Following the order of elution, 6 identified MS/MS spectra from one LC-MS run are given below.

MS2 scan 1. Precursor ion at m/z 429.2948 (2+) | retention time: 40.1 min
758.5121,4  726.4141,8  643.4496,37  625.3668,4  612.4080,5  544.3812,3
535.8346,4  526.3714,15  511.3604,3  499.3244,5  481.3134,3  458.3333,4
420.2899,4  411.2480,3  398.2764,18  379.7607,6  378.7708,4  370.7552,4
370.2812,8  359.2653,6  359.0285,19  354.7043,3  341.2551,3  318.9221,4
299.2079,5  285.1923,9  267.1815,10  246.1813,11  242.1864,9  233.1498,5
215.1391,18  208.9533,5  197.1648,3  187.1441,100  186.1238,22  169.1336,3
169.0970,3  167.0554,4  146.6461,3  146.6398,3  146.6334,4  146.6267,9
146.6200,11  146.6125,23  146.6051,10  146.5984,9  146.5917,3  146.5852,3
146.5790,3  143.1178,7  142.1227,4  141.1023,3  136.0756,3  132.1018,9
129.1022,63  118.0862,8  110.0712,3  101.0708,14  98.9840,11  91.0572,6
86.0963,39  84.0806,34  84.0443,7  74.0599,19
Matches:
- TLGKVLKV [99%]
Modified residues: none
Precursor error: +0.5 ppm
Bonds covered: 6 of 7
Neutral mass: 856.575 Da
Explained peaks: {"74.0599": "a1", "84.0806": "immonium K-NH3", "86.0963": "immonium L/I", "118.0862": "y1", "187.1441": "a2", "215.1391": "b2", "246.1813": "y2", "285.1923": "GKV internal", "299.2079": "LGK internal", "341.2551": "y3-H2O", "359.2653": "y3", "370.7552": "b7 2+", "378.7708": "y7 2+", "398.2764": "LGKV internal", "420.2899": "precursor-H2O 2+", "458.3333": "y4", "481.3134": "b5-H2O", "499.3244": "b5", "612.4080": "b6", "643.4496": "y6"}

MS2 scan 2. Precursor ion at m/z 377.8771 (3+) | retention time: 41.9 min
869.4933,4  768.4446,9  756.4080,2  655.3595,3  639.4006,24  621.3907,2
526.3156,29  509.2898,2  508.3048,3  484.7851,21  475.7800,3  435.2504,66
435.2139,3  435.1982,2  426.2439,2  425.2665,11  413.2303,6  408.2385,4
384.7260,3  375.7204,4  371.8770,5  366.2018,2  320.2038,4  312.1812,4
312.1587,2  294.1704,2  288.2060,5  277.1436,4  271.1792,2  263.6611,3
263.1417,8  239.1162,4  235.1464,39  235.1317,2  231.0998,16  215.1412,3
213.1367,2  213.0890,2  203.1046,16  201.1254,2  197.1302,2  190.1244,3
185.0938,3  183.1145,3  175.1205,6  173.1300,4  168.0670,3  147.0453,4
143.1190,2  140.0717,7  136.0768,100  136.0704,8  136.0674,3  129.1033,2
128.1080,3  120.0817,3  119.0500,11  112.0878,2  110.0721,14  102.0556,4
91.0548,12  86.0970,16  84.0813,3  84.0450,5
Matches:
- YVTELTHRI [99%]
Modified residues: none
Precursor error: +0.9 ppm
Bonds covered: 7 of 8
Neutral mass: 1130.609 Da
Explained peaks: {"84.0450": "immonium E-H2O", "86.0970": "immonium L/I", "102.0556": "immonium E", "110.0721": "immonium H", "112.0878": "immonium R-NH3", "136.0768": "immonium Y", "173.1300": "VT-CO internal", "183.1145": "VT-H2O internal", "197.1302": "LT-H2O internal", "201.1254": "VT internal", "203.1046": "TE-CO internal", "213.0890": "TE-H2O internal", "213.1367": "y3 2+", "215.1412": "LT internal", "231.0998": "TE internal", "235.1464": "a2", "239.1162": "TH internal", "263.1417": "b2", "263.6611": "y4 2+", "271.1792": "y2-NH3", "288.2060": "y2", "294.1704": "HR internal", "320.2038": "y5 2+", "371.8770": "precursor-H2O 3+", "375.7204": "y6-H2O 2+", "384.7260": "y6 2+", "408.2385": "y3-NH3", "425.2665": "y3", "426.2439": "y7-H2O 2+", "435.2504": "y7 2+", "475.7800": "y8-H2O 2+", "484.7851": "y8 2+", "508.3048": "y4-H2O", "509.2898": "y4-NH3", "526.3156": "y4", "621.3907": "y5-H2O", "639.4006": "y5", "768.4446": "y6", "869.4933": "y7"}

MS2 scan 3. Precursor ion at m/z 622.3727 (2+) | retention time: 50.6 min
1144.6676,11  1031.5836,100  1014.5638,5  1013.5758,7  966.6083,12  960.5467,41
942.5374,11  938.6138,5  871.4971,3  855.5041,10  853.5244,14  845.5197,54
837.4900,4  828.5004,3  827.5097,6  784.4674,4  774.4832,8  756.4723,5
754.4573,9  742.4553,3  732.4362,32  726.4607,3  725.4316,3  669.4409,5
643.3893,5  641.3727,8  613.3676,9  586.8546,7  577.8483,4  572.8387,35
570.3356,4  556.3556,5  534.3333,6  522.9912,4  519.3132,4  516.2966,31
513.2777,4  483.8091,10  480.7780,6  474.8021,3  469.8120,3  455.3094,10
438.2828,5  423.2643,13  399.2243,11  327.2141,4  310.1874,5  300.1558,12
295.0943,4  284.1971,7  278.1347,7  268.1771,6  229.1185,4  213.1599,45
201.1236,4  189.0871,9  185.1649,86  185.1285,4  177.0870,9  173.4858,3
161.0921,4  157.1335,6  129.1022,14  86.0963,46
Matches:
- VLADLGRKITSA [99%]
Modified residues: none
Precursor error: +1.0 ppm
Bonds covered: 10 of 11
Neutral mass: 1242.731 Da
Explained peaks: {"86.0963": "immonium L/I", "157.1335": "LA-CO internal", "161.0921": "TS-CO internal", "177.0870": "y2", "185.1285": "LA internal", "185.1649": "a2", "189.0871": "TS internal", "201.1236": "DL-CO internal", "213.1599": "b2", "229.1185": "DL internal", "278.1347": "y3", "284.1971": "b3", "300.1558": "LAD internal", "327.2141": "LGR internal", "399.2243": "b4", "423.2643": "y8 2+", "455.3094": "LGRK internal", "474.8021": "b9-H2O 2+", "480.7780": "y9 2+", "483.8091": "b9 2+", "516.2966": "y10 2+", "519.3132": "y5", "534.3333": "b10 2+", "572.8387": "y11 2+", "577.8483": "b11 2+", "613.3676": "precursor-H2O 2+", "725.4316": "b7", "732.4362": "y7", "827.5097": "y8-H2O", "828.5004": "y8-NH3", "845.5197": "y8", "853.5244": "b8", "938.6138": "a9", "942.5374": "y9-H2O", "960.5467": "y9", "966.6083": "b9", "1013.5758": "y10-H2O", "1014.5638": "y10-NH3", "1031.5836": "y10", "1144.6676": "y11"}

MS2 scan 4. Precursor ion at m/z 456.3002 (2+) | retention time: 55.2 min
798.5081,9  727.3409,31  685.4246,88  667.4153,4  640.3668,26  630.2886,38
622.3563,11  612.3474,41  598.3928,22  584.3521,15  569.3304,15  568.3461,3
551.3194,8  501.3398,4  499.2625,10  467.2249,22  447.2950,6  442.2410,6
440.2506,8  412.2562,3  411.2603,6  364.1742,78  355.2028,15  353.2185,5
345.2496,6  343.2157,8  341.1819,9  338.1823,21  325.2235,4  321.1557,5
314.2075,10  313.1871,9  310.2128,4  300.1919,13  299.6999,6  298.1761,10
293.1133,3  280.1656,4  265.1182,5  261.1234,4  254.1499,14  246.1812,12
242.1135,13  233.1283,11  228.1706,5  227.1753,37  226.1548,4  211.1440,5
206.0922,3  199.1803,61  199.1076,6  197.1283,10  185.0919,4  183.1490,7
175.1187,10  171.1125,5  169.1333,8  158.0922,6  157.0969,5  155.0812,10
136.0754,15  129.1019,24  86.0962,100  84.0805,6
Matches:
- IISPGVVKV [99%]
Modified residues: none
Precursor error: +0.8 ppm
Bonds covered: 6 of 8
Neutral mass: 910.586 Da
Explained peaks: {"84.0805": "immonium K-NH3", "86.0962": "immonium L/I", "199.1803": "a2", "227.1753": "b2", "228.1706": "y2-H2O", "242.1135": "SPG internal", "246.1812": "y2", "254.1499": "PGV internal", "280.1656": "ISP-H2O internal", "298.1761": "ISP internal", "299.6999": "y6 2+", "314.2075": "b3", "341.1819": "SPGV internal", "343.2157": "y7 2+", "345.2496": "y3", "353.2185": "PGVV internal", "411.2603": "b4", "447.2950": "precursor-H2O 2+", "501.3398": "y5", "598.3928": "y6", "667.4153": "y7-H2O", "685.4246": "y7", "798.5081": "y8"}

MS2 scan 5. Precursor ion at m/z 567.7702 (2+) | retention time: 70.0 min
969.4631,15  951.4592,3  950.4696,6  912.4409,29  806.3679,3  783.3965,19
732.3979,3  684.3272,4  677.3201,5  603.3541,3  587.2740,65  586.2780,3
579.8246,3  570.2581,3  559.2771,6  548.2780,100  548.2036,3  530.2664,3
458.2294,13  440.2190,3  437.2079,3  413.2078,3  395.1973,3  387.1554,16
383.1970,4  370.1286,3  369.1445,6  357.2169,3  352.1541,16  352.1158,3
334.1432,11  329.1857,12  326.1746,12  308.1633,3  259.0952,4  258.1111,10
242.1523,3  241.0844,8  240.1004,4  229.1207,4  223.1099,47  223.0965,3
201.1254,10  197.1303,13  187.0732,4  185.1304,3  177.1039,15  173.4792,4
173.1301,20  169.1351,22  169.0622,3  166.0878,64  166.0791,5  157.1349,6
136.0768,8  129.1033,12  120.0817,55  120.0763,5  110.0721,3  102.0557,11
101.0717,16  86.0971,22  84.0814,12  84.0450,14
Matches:
- SLQEEPVEGF [99%]
Modified residues: none
Precursor error: +1.6 ppm
Bonds covered: 8 of 9
Neutral mass: 1133.526 Da
Explained peaks: {"84.0450": "immonium E-H2O", "86.0971": "immonium L/I", "101.0717": "immonium Q", "102.0557": "immonium E", "120.0817": "immonium F", "166.0878": "y1", "169.0622": "EG-H2O internal", "169.1351": "PV-CO internal", "173.1301": "a2", "187.0732": "EG internal", "197.1303": "PV internal", "201.1254": "b2", "223.1099": "y2", "229.1207": "VE internal", "240.1004": "QE-H2O internal", "241.0844": "EE-H2O internal", "242.1523": "LQ internal", "258.1111": "QE internal", "259.0952": "EE internal", "308.1633": "EPV-H2O internal", "326.1746": "EPV internal", "329.1857": "b3", "334.1432": "y3-H2O", "352.1541": "y3", "369.1445": "QEE-H2O internal", "383.1970": "PVEG internal", "387.1554": "QEE internal", "440.2190": "b4-H2O", "458.2294": "b4", "530.2664": "y5-H2O", "548.2780": "y5", "559.2771": "a5", "587.2740": "b5", "677.3201": "y6", "684.3272": "b6", "783.3965": "b7", "806.3679": "y7", "912.4409": "b8", "951.4592": "b9-H2O", "969.4631": "b9"}

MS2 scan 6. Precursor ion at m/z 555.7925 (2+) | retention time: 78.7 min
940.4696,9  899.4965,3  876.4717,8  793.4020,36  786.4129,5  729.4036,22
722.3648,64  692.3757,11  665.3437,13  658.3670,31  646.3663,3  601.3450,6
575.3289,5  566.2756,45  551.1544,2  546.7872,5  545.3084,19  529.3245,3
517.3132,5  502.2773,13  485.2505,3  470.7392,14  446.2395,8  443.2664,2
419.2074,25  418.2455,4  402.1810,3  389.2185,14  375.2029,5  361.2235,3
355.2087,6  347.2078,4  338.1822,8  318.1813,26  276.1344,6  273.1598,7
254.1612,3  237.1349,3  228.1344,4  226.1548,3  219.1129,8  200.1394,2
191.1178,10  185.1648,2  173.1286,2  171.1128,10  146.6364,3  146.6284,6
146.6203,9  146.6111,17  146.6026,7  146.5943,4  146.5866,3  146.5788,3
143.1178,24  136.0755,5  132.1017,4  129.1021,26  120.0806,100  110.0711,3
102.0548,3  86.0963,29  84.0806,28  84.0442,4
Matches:
- GLFAGVFPRM[+15.9949] [99%]
Modified residues: oxidation on M10
Precursor error: +1.1 ppm
Bonds covered: 6 of 9
Neutral mass: 1109.570 Da
Explained peaks: {"86.0963": "immonium L/I", "102.0548": "y1-CH4SO", "120.0806": "immonium F", "143.1178": "a2", "171.1128": "b2", "191.1178": "FA-CO internal", "219.1129": "FA internal", "228.1344": "AGV internal", "254.1612": "PR internal", "276.1344": "FAG internal", "318.1813": "b3", "355.2087": "y3-CH4SO", "361.2235": "a4", "375.2029": "FAGV internal", "389.2185": "b4", "402.1810": "y3-NH3", "418.2455": "a5", "419.2074": "y3", "446.2395": "b5", "470.7392": "y8 2+", "502.2773": "y4-CH4SO", "517.3132": "a6", "545.3084": "b6", "546.7872": "precursor-H2O 2+", "566.2756": "y4", "601.3450": "y5-CH4SO", "658.3670": "y6-CH4SO", "665.3437": "y5", "692.3757": "b7", "722.3648": "y6", "729.4036": "y7-CH4SO", "793.4020": "y7", "876.4717": "y8-CH4SO", "940.4696": "y8"}

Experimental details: Derived from Homo sapiens. Recorded for this sample: run type: fraction series; strain: SK-N-MC expressing HLA-A*02:01; material: cells; health: Ewing sarcoma; treatment: interferon gamma; dose: 100 IU/mL; time: 24 h; extract: HLA class I peptides (bb7.2 immunoprecipitation); fraction: 8. No protease digestion was performed before the peptides were measured. Spectra were acquired by HCD fragmentation; the instrument was Orbitrap Fusion.